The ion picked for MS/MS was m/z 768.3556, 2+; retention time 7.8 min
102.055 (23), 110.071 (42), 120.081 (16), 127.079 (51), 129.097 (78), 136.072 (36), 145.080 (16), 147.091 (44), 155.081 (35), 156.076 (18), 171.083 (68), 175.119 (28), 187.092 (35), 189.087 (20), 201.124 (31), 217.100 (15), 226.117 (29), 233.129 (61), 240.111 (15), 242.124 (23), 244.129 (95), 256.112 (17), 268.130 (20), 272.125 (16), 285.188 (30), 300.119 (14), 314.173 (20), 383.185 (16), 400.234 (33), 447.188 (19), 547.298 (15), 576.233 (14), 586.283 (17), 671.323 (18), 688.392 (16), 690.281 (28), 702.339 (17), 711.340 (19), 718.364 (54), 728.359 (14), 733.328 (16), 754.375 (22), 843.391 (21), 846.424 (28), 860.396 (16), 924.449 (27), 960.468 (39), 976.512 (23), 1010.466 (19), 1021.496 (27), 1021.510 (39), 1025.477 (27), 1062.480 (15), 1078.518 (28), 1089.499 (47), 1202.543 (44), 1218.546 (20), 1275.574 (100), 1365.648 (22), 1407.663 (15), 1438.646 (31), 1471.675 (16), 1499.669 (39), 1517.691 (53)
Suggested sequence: PYGEENQGNFPQR
Match probability: 0.90
Molecular formula: C66H94N20O23
Monoisotopic mass: 1534.6801 Da
Precursor mass error: +10.8 ppm
Intensity explained: 29%
Cleavages seen: 10 of 12
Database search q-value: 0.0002
Peptide ends: one end was not made by the enzyme
Labelled peaks: {"175.119": "y1", "400.234": "y3", "547.298": "y4", "718.364": "y6", "846.424": "y7", "960.468": "y8", "1089.499": "y9", "1218.546": "y10", "1275.574": "y11", "1438.646": "y12", "447.188": "b4", "576.233": "b5", "690.281": "b6", "233.129": "a2", "102.055": "immonium E", "120.081": "immonium F"}

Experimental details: Proteins were subjected to digestion with trypsin.